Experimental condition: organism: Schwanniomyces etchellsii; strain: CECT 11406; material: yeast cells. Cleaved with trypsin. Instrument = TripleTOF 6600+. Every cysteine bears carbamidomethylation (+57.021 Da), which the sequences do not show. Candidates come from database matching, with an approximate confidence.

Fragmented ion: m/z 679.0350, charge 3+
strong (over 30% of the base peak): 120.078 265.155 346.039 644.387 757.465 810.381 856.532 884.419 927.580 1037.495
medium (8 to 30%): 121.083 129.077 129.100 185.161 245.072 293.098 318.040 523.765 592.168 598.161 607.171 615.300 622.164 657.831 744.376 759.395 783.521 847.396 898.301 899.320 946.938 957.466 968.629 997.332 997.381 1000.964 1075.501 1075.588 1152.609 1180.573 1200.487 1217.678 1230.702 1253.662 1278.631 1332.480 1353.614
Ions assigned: 644.39 is y6, 757.47 is y7 +L, 856.53 is y8 +V, 927.58 is y9 +A, 1037.50 is b8, 1278.63 is b11 +AAV, 120.08 is b2-H2O²⁺
Possible peptides:
* KQEFIDEFAAVLPGVLMK, 90%
Modifications: none | Precursor error: -1.4 ppm | Backbone bonds with an ion: 5 of 17 | Order taken from the database: K1-F8, P13-K18